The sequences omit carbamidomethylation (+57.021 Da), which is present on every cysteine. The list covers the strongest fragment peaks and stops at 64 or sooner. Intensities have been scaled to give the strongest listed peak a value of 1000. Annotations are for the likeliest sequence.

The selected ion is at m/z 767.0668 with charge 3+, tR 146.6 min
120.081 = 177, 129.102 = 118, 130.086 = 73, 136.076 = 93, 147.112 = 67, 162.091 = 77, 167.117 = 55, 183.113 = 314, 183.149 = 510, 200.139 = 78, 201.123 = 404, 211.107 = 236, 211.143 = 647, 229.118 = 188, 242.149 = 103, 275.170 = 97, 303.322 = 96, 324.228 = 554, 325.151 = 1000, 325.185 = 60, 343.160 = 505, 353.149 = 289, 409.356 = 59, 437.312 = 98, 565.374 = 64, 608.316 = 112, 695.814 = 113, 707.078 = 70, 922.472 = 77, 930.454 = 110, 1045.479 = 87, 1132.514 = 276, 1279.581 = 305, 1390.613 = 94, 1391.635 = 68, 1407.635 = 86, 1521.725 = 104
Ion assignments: [(147.112, "y(1)"), (275.170, "y(3)"), (608.316, "y(5)"), (930.454, "y(9)"), (1045.479, "y(10)"), (1132.514, "y(11)"), (1279.581, "y(12)"), (1407.635, "y(13)"), (922.472, "y(17)^2"), (229.118, "b(2)"), (343.160, "b(3)"), (129.102, "y(1)-H2O"), (130.086, "y(1)-NH3"), (1390.613, "y(13)-NH3"), (695.814, "y(13)-NH3^2"), (211.107, "b(2)-H2O"), (325.151, "b(3)-H2O"), (201.123, "a(2)"), (183.149, "internal-LP-CO"), (211.143, "internal-LP"), (242.149, "internal-IQ"), (324.228, "internal-LPI"), (325.185, "internal-NLP"), (437.312, "internal-LPII"), (120.081, "immonium F")]
Sequences that fit: {"EVNLPIIIQFSN[+0.9840]GGAHFWAGK": 0.98}
PTMs: deamidation on N12; Calculated monoisotopic mass: 2298.1797 Da; Mass error: -0.5 ppm; Explained intensity: 82%; Observed mass: 2298.179 Da; Order taken from the database: E1-V2, P5-I8, G13-H16, F17-W18, A19-G20

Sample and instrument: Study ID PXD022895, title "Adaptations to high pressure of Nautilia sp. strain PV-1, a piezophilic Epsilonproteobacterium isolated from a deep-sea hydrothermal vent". Species of origin: Nautilia sp. PV-1. Recorded for this sample: strain: PV-1; material: cells; genome: NZ_CP026530. The peptides result from digestion with trypsin. The peptides were measured on Q Exactive HF.